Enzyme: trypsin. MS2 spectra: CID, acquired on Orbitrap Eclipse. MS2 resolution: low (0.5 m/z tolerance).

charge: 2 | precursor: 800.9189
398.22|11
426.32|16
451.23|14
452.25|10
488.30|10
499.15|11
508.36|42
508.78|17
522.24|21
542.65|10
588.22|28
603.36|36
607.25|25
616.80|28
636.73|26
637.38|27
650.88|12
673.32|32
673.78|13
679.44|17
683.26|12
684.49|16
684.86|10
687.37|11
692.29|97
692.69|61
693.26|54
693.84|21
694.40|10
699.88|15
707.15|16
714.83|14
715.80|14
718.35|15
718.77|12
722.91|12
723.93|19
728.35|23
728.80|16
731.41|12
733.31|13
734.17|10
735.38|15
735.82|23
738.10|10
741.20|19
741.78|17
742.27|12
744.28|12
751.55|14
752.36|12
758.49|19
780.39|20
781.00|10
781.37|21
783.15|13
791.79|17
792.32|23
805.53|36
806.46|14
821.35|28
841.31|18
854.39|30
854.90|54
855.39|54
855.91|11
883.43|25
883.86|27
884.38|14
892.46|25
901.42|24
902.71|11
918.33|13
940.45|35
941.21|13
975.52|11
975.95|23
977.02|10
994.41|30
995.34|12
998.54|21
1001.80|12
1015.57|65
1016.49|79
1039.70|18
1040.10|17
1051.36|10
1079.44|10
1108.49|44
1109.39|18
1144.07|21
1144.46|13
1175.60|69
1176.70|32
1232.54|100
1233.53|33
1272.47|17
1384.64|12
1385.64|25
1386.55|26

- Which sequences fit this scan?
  {"VGVLGPWACDPIFAR": 0.99}

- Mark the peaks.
    426.32 b5+
  488.30 y4-H2O+
  603.36 y5+
  616.80 y11++
  673.32 y12++
  718.35 y6+
  722.91 y13++
  751.55 y14++
  780.39 b8+
  821.35 y7+
  883.43 b9+
  892.46 y8+
  998.54 b10+
  1175.60 y10+
  1176.70 y10+ iso1
  1232.54 y11+
  1233.53 y11+ iso1